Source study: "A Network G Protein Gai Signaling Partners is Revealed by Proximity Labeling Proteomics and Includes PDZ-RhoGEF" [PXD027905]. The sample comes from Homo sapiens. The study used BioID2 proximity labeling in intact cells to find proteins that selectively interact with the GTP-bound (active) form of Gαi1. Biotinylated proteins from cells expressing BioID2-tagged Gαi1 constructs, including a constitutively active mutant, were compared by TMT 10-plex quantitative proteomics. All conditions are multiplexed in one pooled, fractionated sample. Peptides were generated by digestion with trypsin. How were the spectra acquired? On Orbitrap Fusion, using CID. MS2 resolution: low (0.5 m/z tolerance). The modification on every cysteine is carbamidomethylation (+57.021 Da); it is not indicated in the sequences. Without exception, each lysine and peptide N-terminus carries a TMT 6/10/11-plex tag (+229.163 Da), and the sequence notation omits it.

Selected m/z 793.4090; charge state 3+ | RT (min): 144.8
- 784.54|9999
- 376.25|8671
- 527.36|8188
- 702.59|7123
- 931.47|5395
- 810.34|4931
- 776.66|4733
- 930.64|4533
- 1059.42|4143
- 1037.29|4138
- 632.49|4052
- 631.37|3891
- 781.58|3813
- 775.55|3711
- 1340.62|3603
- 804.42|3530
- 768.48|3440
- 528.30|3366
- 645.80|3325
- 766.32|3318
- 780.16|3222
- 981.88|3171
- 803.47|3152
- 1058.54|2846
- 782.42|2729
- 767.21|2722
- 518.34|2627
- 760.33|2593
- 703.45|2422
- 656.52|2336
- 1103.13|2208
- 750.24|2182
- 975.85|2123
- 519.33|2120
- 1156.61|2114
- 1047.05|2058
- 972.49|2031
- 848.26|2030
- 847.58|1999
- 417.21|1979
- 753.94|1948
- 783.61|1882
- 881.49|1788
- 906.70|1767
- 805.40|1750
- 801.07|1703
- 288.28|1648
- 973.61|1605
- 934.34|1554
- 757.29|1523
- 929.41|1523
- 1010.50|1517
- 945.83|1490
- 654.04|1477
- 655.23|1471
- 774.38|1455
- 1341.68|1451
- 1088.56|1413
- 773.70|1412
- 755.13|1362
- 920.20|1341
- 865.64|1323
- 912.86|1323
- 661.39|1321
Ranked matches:
1. DLQWEM(+15.99)ELLQSELTELR (prob. 0.90)
PTMs: oxidation on M6 | Theoretical neutral mass: 2377.2038 Da | Mass error: +0.6 ppm | Matched intensity: 29% | Cleavages seen: 8 of 16 | From protein: Disks large homolog 5 (DLG5, Q8TDM6) | Residues: 392-408 | Measured neutral mass: 2377.205 Da
Peak identities: 702.59 -> b9++ | 931.47 -> b13++ | 810.34 -> b11++ | 1037.29 -> b15-H2O++ | 631.37 -> y5 | 645.80 -> b8++ | 766.32 -> b10++ | 981.88 -> b14++ | 518.34 -> y4 | 760.33 -> y6 | 972.49 -> b14-H2O++ | 847.58 -> y7 | 417.21 -> y3 | 801.07 -> b11-H2O++ | 288.28 -> y2 | 1088.56 -> y9 | 865.64 -> b12-H2O++